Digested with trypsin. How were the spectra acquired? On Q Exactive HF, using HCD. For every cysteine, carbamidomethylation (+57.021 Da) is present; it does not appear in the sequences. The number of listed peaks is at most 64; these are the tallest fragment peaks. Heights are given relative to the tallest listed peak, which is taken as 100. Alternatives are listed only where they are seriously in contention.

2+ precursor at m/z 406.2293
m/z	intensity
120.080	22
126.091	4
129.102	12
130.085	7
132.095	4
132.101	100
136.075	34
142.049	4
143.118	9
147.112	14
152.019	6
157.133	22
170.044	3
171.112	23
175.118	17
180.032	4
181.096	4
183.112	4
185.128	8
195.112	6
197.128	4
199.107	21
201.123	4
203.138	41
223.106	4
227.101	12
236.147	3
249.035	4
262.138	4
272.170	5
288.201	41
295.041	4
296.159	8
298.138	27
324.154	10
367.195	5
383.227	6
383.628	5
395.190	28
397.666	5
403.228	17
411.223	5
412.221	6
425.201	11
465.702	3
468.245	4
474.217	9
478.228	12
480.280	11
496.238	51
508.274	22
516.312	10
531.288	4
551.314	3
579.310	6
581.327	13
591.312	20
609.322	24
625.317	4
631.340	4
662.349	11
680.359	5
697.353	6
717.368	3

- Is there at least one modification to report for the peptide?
  No modification to report.

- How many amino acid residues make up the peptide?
  8 amino acid residues.

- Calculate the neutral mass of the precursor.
  810.444 Da, from (m/z − 1.00728) × 2.

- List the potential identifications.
  TPPEAIAL [99%]

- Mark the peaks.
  {"y1 +L": 132.101, "y2 +A": 203.138, "b2 +TP": 199.107, "b3 +P": 296.159, "b4 +E": 425.201, "b5 +A": 496.238, "b6 +I": 609.322, "b7 +A": 680.359, "y2-H2O": 185.128, "b2-H2O": 181.096, "b5-H2O": 478.228, "b6-H2O": 591.312, "b7-H2O": 662.349, "a2": 171.112, "a5": 468.245, "a6": 581.327, "PP internal": 195.112, "PE internal": 227.101, "PEA internal": 298.138, "PPE internal": 324.154, "PPEA internal": 395.190, "PEAI internal": 411.223, "PPEAI internal": 508.274, "PPEAIA internal": 579.310}